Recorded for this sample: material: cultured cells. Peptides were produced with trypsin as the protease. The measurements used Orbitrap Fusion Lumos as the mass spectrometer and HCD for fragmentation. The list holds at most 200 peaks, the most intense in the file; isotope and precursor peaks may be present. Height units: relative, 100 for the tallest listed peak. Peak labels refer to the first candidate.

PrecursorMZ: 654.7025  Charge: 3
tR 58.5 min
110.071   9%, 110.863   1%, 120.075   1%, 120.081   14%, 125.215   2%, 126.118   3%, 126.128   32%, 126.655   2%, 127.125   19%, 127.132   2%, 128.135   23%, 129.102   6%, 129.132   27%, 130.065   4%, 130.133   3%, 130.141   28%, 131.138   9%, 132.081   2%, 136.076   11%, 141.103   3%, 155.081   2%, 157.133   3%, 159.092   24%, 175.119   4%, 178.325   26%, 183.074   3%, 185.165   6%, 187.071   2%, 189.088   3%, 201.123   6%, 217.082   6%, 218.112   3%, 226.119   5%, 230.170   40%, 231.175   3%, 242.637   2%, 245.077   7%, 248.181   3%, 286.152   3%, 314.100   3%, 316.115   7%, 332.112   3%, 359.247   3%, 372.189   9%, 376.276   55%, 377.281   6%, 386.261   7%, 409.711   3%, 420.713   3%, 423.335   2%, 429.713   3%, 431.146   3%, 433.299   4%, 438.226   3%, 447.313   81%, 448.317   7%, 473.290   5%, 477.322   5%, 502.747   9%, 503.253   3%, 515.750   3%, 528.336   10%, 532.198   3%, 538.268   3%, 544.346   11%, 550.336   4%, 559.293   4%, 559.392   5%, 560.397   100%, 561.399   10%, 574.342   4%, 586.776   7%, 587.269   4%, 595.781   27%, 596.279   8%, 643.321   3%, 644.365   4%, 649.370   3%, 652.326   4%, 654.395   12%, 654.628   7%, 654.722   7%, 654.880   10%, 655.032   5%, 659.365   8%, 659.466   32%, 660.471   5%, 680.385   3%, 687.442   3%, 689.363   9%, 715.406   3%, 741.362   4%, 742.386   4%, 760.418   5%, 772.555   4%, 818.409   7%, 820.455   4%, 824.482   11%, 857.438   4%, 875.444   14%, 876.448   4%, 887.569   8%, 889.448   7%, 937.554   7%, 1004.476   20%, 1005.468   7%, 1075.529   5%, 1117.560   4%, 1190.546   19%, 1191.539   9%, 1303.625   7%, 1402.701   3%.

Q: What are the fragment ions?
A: reporter (126.118), reporter (126.128), reporter (127.125), reporter (127.132), reporter (128.135), reporter (129.132), reporter (130.133), reporter (130.141), reporter (131.138), immonium W (159.092), int. AD (187.071), int. DT-28 (189.088), int. DT (217.082), intact tag (230.170), intact tag isotope (231.175), int. DE (245.077), int. DTD-18 (314.100), int. DEA (316.115), int. DTD (332.112), y1-17 (359.247), y1 (376.276), y1 isotope (377.281), b5-17^2 (429.713), b5^2 (438.226), y2 (447.313), y2 isotope (448.317), int. K[TMT6plex]D (473.290), b6^2 (502.747), b6^2 isotope (503.253), b7^2 (538.268), b2 (544.346), y3 (560.397), y3 isotope (561.399), int. K[TMT6plex]DT (574.342), b8-18^2 (586.776), b8-17^2 (587.269), b8^2 (595.781), b8^2 isotope (596.279), b9-18^2 (643.321), b9^2 (652.326), b3 (659.365), y4 (659.466), y4 isotope (660.471), int. K[TMT6plex]DTD (689.363), b4 (760.418), y5 (772.555), b5-18 (857.438), b5 (875.444), b5 isotope (876.448), y6 (887.569), b6 (1004.476), b7 (1075.529), b8 (1190.546), b8 isotope (1191.539), b9 (1303.625), b10 (1402.701)

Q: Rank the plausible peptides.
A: WK[TMT6plex]DTDEADLVLAK[TMT6plex]
Confidence in the match: confident

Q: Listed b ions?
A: b2, b3, b4, b5, b6, b7, b8, b9 and b10.

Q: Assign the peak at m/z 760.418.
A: The ion observed at m/z 760.418 is b4. It represents the first 4 residues (WKDT), charge 1+.